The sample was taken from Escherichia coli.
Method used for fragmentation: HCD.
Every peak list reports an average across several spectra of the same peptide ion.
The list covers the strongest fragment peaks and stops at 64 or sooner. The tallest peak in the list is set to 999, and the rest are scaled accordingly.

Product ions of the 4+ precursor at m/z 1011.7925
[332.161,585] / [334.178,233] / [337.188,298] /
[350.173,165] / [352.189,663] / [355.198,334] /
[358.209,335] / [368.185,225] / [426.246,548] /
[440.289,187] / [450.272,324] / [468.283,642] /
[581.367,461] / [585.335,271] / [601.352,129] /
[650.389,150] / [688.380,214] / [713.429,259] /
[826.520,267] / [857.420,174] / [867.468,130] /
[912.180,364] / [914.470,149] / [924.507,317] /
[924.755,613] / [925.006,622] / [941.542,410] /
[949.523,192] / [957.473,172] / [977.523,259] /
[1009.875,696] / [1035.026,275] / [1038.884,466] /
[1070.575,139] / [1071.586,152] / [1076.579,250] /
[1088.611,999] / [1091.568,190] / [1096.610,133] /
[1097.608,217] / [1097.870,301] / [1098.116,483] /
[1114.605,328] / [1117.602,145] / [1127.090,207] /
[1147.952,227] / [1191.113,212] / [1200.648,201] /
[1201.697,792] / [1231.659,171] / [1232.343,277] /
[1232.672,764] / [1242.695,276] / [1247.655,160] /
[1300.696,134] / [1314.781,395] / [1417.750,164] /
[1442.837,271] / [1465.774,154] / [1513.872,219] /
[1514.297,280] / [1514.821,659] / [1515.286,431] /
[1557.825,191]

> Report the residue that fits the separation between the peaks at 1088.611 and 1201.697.
Gap 113.086: leucine or isoleucine (L/I), residue mass 113.084.

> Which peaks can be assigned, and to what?
ion	m/z
y3	358.209
y5	585.335
y6	713.429
y7	826.520
y8	941.542
y9	1088.611
y10	1201.697
y10^2	601.352
y11	1314.781
y12	1442.837
y13	1513.872
y19^2	1117.602
y21^2	1231.659
y25^2	1465.774
y25^3	977.523
y26^2	1514.297
y26^3	1009.875
y27^2	1557.825
y27^3	1038.884
y28^3	1076.579
y30^3	1147.952
y33^3	1232.343
b3	350.173
b11	1114.605
y8-NH3	924.507
y9-NH3	1071.586
b3-H2O	332.161
b11-H2O	1096.610
internal PGVT	355.198
internal PGVTL	468.283
internal PGVTLI	581.367
y33^3 13C	1232.672
y26^2 13C	1514.821

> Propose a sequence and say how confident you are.
YSVPGVTLISPPPHHDIYSIEDLAQLIFDLKQVNPK - 0.99

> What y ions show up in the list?
y3, y5, y6, y7, y8, y9, y10, y11, y12, y13, y19, y21, y25, y26, y27, y28, y30 and y33.